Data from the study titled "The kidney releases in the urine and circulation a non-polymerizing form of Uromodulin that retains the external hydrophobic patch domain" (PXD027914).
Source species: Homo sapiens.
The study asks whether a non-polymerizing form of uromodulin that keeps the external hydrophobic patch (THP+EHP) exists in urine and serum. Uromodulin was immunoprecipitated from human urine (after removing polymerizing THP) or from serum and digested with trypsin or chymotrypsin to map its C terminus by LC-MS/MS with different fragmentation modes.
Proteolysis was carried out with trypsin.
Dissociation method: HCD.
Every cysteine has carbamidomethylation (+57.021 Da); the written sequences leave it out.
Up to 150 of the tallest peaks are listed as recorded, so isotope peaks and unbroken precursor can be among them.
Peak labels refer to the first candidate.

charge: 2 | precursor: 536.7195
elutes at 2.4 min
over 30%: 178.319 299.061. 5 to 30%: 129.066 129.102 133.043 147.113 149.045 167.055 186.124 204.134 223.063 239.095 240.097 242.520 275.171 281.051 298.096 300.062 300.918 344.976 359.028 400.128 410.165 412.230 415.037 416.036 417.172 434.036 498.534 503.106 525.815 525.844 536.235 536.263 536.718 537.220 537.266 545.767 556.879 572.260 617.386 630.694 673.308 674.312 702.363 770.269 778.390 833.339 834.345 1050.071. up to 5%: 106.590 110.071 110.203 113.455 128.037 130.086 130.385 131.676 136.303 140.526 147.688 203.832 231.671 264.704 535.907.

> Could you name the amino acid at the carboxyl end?
It is lysine (K).

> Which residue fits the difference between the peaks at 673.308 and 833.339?
That is a gap of 160.031, so it matches cysteine (C) with carbamidomethylation (residue mass 160.031).

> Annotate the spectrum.
| m/z | ion |
|---|---|
| 110.07 | Imm-H |
| 129.10 | y1-H2O |
| 130.09 | y1-NH3 |
| 133.04 | Imm-C(cam) |
| 147.11 | y1 |
| 186.12 | y2-H2O |
| 204.13 | y2 |
| 240.10 | b2 |
| 275.17 | y3 |
| 400.13 | b3 |
| 412.23 | y4 |
| 417.17 | y7++ |
| 536.72 | parent++ |
| 537.22 | parent++ isotope |
| 572.26 | y5 |
| 673.31 | y6 |
| 674.31 | y6 isotope |
| 833.34 | y7 |
| 834.35 | y7 isotope |

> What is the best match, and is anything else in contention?
(pyro)-QQCTCHAGK
How sure: very strong, 99%

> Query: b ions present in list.
b2 and b3.

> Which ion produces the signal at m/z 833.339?
m/z 833.339 = y7; the last 7 residues (CTCHAGK), charge 1+.

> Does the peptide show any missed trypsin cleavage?
No missed cleavages.